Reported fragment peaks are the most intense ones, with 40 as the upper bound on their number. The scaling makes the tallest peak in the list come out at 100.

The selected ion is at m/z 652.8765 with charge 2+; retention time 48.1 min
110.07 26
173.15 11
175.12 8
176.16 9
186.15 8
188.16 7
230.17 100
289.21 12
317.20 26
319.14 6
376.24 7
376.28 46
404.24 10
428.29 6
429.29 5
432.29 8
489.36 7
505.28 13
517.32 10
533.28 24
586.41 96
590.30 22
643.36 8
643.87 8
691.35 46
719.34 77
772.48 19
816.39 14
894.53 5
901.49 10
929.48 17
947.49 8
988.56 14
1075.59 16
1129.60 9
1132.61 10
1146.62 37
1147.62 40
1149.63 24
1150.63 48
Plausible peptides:
1. [+229.1629]-SSEGEPLK[+229.1629] (confidence 0.99)
PTMs: a TMT 6/10/11-plex tag on the N-terminus and a TMT 6/10/11-plex tag on K8 | Formula: C51[13C]8H99N11[15N]2O19 | Monoisotopic mass: 1303.7389 Da | Precursor mass error: -0.4 ppm | Intensity explained: 65% | Precursor neutral mass: 1303.738 Da | Stretches of unproven order: none
Peaks accounted for: 230.17 = tag ion, 586.41 = y3, 719.34 = b5, 376.28 = y1, 691.35 = a5, 317.20 = b1, 533.28 = b3, 590.30 = b4, 772.48 = y5, 929.48 = b7, 988.56 = y7, 816.39 = b6, 505.28 = a3, 289.21 = a1, 404.24 = b2, 901.49 = a7, 643.87 = precursor-H2O++, 489.36 = y2, 376.24 = a2

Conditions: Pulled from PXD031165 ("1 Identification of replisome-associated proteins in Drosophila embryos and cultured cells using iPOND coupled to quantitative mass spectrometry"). Sample origin: Drosophila melanogaster. Enzymatic digestion was performed using trypsin. Fragmentation = HCD.